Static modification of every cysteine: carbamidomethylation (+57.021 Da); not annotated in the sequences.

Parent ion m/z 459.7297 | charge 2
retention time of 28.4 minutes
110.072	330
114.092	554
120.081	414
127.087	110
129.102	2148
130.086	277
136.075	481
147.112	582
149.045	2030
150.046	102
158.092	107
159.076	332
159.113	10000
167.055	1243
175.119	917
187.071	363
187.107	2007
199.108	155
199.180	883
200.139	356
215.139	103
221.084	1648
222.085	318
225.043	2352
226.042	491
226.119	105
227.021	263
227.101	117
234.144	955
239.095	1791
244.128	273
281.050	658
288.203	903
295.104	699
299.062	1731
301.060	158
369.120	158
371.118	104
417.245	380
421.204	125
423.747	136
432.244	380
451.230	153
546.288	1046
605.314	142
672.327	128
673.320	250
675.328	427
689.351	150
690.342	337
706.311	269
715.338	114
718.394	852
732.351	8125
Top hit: SVGEEELR (99%)
Modified residues: none
Formula: C37H63N11O16
Monoisotopic mass: 917.4454 Da
Bonds covered: 6 of 7
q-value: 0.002
Termini: one end was not made by the enzyme
Order not shown by the fragments: S1-V2
Explained peaks: y1 +R = 175.119, y2 +L = 288.203, y3 +E = 417.245, y4 +E = 546.288, y5 +E = 675.328, y6 +G = 732.351, b2 +SV = 187.107, b3 +G = 244.128, y1-NH3 = 158.092, b3-H2O = 226.119, a2 = 159.113, GE-CO internal = 159.076, GE internal = 187.071

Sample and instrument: Digestion was done with trypsin. For these measurements the instrument was Q Exactive HF and fragmentation was done by HCD.